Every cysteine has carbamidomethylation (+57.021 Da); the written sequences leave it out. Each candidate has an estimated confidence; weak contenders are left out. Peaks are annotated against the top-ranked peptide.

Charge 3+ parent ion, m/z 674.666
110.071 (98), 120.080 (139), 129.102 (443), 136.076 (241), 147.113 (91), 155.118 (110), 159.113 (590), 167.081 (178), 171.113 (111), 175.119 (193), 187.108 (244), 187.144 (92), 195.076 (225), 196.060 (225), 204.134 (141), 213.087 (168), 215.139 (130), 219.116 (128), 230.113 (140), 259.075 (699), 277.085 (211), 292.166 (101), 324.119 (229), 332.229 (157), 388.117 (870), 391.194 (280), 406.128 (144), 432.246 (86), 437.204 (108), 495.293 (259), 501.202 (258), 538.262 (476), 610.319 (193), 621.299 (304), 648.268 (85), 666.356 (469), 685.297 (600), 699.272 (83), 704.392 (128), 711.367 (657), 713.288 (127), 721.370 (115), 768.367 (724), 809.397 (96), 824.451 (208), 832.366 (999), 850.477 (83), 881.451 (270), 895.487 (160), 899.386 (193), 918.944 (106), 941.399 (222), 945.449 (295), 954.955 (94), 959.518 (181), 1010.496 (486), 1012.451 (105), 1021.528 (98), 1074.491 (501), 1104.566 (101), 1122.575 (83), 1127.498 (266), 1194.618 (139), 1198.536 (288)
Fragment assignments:
147.11  y1 +K
204.13  y2 +G
332.23  y3 +K
495.29  y4 +Y
610.32  y5 +D
711.37  y6 +T
824.45  y7 +L
895.49  y8 +A
187.11  b2 +SV
899.39  b7
1127.50  b9 +LD
1198.54  b10 +A
129.10  y1-H2O
159.11  a2
110.07  imm. H
136.08  imm. Y
Proposed peptides:
1. SVIEHW(diox)DLDALTDYKGK (moderate, 80%)

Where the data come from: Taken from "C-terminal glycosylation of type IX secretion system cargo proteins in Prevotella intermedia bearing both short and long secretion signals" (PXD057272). The sample derives from Prevotella intermedia ATCC 25611 = DSM 20706. Sample conditions: strain: ATCC 25611; medium: brain-heart infusion and tryptic soy broth with hemin, vitamin K and cysteine; time: 24 h growth. The protein sample was treated with trypsin for digestion. Instrument: Orbitrap Fusion Lumos.